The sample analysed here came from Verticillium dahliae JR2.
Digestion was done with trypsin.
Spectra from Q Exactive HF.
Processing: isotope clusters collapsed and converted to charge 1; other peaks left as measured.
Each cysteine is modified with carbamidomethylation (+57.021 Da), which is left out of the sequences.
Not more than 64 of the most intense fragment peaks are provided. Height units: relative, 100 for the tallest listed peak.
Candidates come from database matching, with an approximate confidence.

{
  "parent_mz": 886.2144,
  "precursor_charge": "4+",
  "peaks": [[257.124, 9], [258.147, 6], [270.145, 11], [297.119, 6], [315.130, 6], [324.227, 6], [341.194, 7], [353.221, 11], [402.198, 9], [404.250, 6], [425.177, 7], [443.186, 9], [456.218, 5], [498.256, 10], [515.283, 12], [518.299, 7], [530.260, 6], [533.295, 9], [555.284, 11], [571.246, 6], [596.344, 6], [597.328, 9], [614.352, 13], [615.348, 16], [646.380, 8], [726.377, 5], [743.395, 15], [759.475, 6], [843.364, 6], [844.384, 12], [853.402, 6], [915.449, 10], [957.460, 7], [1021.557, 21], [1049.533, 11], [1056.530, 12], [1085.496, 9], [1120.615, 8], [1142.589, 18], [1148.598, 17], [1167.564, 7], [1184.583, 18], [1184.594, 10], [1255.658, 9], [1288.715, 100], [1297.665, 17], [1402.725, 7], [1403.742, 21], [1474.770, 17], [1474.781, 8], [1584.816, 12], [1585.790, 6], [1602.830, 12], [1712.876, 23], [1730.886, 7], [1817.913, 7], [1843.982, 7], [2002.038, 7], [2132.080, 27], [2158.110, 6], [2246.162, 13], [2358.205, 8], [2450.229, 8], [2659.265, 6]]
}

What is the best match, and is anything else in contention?
LSSLNVEGQQQLLSSNLQQADPAVFDIIEKEK
Probability: 99%

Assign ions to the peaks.
257.12 is internal-QQ, 258.15 is y2-H2O+, 270.15 is b3-H2O+, 297.12 is internal-EGQ-H2O, 315.13 is internal-EGQ, 341.19 is y8+++, 402.20 is internal-SSLN, 404.25 is y3+, 443.19 is internal-EGQQ, 498.26 is b5-NH3+, 515.28 is b5+, 530.26 is internal-PAVFD, 533.30 is y4+, 596.34 is y10++, 597.33 is b6-NH3+, 614.35 is b6+, 646.38 is y5+, 726.38 is b7-NH3+, 743.40 is b7+, 1021.56 is y8+, 1056.53 is b10+, 1120.62 is y9+, 1167.56 is b11-NH3+, 1184.59 is b11+, 1288.72 is y11+, 1297.67 is b12+, 1403.74 is y12+, 1474.78 is y13+, 1584.82 is b15+, 1585.79 is y14-NH3+, 1602.83 is y14+, 1712.88 is y15-H2O+, 1730.89 is y15+, 1843.98 is y16+, 2132.08 is y19+

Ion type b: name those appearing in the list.
b5, b6, b7, b10, b11, b12 and b15.

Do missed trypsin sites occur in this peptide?
1 left uncut: after K30.